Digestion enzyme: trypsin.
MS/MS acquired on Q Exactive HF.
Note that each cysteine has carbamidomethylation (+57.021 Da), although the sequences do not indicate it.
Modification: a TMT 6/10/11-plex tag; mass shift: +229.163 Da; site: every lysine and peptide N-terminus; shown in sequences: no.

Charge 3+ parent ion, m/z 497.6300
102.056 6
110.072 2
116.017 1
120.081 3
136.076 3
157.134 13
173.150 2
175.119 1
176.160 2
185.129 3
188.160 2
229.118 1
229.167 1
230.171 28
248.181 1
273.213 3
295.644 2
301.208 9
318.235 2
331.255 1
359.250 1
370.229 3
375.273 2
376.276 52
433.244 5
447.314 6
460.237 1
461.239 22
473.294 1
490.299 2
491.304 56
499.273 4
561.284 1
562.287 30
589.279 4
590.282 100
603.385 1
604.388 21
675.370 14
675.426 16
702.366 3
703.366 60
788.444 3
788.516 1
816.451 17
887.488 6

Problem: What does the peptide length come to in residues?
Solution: 9 amino acid residues.

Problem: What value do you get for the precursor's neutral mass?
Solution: 1489.868 Da; that is (m/z − 1.00728) times 3.

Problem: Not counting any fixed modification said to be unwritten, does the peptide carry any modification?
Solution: No, there is none to report.

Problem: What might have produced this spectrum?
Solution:
1) ACELLAIDK, probability 99%

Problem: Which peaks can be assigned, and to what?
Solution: 102.06 [immonium E]; 157.13 [internal-LA-CO]; 185.13 [internal-LA]; 229.12 [internal-ID]; 230.17 [tag ion]; 273.21 [a1]; 301.21 [b1]; 359.25 [y1-NH3]; 376.28 [y1]; 433.24 [a2]; 461.24 [b2]; 473.29 [y2-H2O]; 491.30 [y2]; 562.29 [a3]; 590.28 [b3]; 604.39 [y3]; 675.37 [a4]; 675.43 [y4]; 703.37 [b4]; 788.52 [y5]; 816.45 [b5]; 887.49 [b6]